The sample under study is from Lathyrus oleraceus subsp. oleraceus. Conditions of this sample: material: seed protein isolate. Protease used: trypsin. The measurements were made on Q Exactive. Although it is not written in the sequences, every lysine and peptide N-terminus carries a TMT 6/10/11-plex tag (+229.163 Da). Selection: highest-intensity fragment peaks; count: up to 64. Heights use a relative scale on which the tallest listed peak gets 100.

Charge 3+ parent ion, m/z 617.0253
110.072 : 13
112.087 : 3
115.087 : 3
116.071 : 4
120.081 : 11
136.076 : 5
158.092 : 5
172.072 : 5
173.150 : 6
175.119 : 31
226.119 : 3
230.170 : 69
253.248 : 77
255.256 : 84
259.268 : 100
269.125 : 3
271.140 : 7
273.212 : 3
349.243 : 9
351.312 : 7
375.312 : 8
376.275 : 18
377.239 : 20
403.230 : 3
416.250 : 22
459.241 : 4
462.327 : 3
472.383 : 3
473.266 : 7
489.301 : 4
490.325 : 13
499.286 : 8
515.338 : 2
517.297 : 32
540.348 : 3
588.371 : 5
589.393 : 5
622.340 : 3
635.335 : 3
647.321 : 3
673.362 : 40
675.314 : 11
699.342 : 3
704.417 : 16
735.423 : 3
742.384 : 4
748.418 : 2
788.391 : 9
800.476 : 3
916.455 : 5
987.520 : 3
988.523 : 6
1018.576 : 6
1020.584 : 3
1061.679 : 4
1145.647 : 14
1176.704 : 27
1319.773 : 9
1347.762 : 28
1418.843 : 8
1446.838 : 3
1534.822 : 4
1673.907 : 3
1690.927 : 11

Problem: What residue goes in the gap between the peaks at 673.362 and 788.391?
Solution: The match is aspartate (D): gap 115.029, residue mass 115.027.

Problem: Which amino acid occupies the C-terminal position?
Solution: Arginine, R.

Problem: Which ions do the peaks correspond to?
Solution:
175.119  y1 +R
673.362  y6
788.391  y7 +D
1145.647  y8 +K
377.239  b1 +F
490.325  b2 +L
589.393  b3 +V
704.417  b4 +D
1061.679  b5 +K
1176.704  b6 +D
158.092  y1-NH3
349.243  a1
462.327  a2
112.087  imm. R-NH3
120.081  imm. F
230.170  cleaved tag

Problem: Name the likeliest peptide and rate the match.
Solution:
1. FLVDKDGQVVDR (99%)

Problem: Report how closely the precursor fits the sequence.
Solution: The deviation from the calculated m/z of 617.0243 is +1.6 ppm.

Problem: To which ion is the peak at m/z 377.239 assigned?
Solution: What appears at m/z 377.239 is b1, namely the first residue (F), charge 1+.

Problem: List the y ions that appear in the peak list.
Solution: y1, y6, y7 and y8.

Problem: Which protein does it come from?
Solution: Glutathione peroxidase (KIW84_070886, A0A9D4VI11, Pisum sativum), residues 138 to 149.